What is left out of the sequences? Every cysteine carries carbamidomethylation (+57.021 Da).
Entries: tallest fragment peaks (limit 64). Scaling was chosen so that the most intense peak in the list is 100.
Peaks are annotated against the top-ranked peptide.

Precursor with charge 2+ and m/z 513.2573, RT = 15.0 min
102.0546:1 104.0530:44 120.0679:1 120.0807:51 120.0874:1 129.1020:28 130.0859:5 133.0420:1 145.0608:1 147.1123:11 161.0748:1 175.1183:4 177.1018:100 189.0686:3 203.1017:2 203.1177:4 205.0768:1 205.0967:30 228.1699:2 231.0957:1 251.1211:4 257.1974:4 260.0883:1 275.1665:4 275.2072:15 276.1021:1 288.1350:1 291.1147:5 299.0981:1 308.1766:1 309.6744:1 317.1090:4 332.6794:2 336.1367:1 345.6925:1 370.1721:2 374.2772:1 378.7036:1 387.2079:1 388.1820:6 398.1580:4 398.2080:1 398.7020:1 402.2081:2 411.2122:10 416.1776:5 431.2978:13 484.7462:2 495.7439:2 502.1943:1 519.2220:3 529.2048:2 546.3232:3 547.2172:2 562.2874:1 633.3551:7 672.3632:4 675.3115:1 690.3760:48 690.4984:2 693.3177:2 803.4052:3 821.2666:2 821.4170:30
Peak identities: {"y1": 147.1123, "y2": 275.2072, "y3": 374.2772, "y4": 431.2978, "y5": 546.3232, "y6": 633.3551, "y7": 690.3760, "y7++": 345.6925, "y8": 821.4170, "y8++": 411.2122, "y9++": 484.7462, "b2": 205.0967, "b3": 336.1367, "y1-H2O": 129.1020, "y1-NH3": 130.0859, "y2-H2O": 257.1974, "y6-H2O++": 308.1766, "y7-H2O": 672.3632, "y8-H2O": 803.4052, "y8-H2O++": 402.2081, "a2": 177.1018, "int GS": 145.0608, "int MG-CO": 161.0748, "int MG": 189.0686, "int VK": 228.1699, "int GSD": 260.0883, "int MGS": 276.1021, "int GSDG": 317.1090, "imm. M": 104.0530, "imm. F": 120.0807}
Best match: GFMGSDGVKK
Confidence: confident
Formula: C44H72N12O14S; Error: -1.1 ppm; Share of listed intensity explained: 85%; Bond coverage: 9 of 9; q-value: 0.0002; Protein match: Venom factor isoform X1 (LOC106592053, A0ABM3DZ83); Location: 1020-1029; Protein's organism: Salmo salar; Neutral mass: 1024.500 Da

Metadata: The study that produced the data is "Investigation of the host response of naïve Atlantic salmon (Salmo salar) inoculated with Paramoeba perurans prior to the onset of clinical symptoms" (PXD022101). Organism(s): Salmo salar. Sample details: material: blood serum. For digestion, trypsin was used. Fragment spectra were generated by HCD and measured on Q Exactive.